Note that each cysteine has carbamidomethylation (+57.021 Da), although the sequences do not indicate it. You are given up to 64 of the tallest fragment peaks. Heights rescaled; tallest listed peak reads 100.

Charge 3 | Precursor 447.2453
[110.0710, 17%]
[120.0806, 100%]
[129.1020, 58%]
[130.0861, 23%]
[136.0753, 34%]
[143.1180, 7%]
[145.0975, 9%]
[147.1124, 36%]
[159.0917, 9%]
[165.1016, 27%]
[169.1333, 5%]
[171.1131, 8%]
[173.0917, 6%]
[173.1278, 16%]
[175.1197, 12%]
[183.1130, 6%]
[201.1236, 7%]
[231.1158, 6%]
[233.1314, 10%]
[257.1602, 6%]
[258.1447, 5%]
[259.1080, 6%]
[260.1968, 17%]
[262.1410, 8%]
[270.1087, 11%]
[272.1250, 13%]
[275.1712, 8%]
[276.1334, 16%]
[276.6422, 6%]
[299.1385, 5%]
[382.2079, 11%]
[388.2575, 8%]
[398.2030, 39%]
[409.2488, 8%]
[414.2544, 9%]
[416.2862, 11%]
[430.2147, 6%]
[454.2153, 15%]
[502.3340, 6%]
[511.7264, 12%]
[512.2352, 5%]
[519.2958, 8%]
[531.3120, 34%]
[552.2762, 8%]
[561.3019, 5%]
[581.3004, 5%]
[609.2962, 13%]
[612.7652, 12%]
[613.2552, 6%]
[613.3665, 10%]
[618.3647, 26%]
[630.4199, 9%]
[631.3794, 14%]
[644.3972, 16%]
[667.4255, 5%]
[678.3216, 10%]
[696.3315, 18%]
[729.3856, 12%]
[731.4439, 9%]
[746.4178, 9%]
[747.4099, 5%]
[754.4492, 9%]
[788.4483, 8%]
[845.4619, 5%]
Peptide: KPGDPGGSLDGVLK
Assignment confidence: near certain, 99%
Modifications: none; Precursor mass error: -0.2 ppm; Protein: Homeobox protein engrailed-2 (En2, P09066); Measured neutral mass: 1338.714 Da; Residues whose order the peaks leave open: K1-D4, P5-G6, G11-V12
Annotation:
129.1020,y(1)-H2O
130.0861,y(1)-NH3
147.1124,y(1)
258.1447,int GSL
260.1968,y(2)
270.1087,int PGD
272.1250,int DGV
276.6422,b(6) 2+
398.2030,b(4)
416.2862,y(4)
454.2153,b(10)-NH3 2+
531.3120,y(5)
552.2762,b(6)
581.3004,a(7)
609.2962,b(7)
644.3972,y(6)
678.3216,b(8)-H2O
696.3315,b(8)
788.4483,y(8)

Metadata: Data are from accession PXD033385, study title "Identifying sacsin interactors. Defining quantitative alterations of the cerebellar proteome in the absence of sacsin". Species listed for the study: Homo sapiens and Mus musculus. Sample conditions: strain: C57BL/6; material: cerebellum; genotype: wild type; extract: whole tissue lysate (8 M urea); method: Orbitrap Exploris 480. Proteins were digested with trypsin. The method of fragmentation was HCD.